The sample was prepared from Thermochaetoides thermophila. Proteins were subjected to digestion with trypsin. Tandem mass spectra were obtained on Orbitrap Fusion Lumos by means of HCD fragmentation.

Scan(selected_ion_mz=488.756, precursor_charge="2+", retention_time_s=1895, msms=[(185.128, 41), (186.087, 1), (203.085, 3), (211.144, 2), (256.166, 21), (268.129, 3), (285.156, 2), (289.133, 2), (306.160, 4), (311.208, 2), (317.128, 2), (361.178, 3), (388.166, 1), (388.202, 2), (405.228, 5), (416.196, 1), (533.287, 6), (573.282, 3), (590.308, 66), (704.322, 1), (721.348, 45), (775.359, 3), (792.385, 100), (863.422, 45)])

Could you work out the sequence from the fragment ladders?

Precursor (2+) at m/z 488.756: neutral mass 975.497 Da.

y series from the C-terminal end, starting value H2O + H+ (19.018):
y2 306.160: +287.142 = a gap, perhaps M + R, or T + W
y3 405.228: +99.068 = V
y4 533.287: +128.059 = Q
y5 590.308: +57.021 = G
y6 721.348: +131.040 = M
y7 792.385: +71.037 = A
y8 863.422: +71.037 = A
MH+ - last y ion: 113.08 = L/I

Reading the b ions from the N-terminus, with a proton (1.007) as the start:
b2 185.128: +184.121 = a gap, perhaps A + L/I
b3 256.166: +71.038 = A

Reading, N- to C-terminus: LAAMGQV{287.142} (unresolved stretches are given as masses). I and L are not distinguished.

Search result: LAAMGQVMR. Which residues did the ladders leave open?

287.142 Da is MR, whose residues add up to 287.142.
Peptide mass: 975.499 Da (calculated).

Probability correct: 0.99
Explained peaks:
| m/z | ion |
|---|---|
| 792.385 | y7 |
| 590.308 | y5 |
| 863.422 | y8 |
| 721.348 | y6 |
| 185.128 | b2 |
| 256.166 | b3 |
| 533.287 | y4 |
| 405.228 | y3 |
| 306.160 | y2 |
| 361.178 | y6^2 |
| 203.085 | int(AM) |
| 573.282 | y5-17 |
| 775.359 | y7-17 |
| 289.133 | y2-17 |
| 388.202 | y3-17 |
| 317.128 | int(MGQ) |
| 285.156 | int(GQV) |
| 186.087 | int(GQ) |
| 388.166 | int(AMGQ) |
| 704.322 | y6-17 |
| 416.196 | int(MGQV) |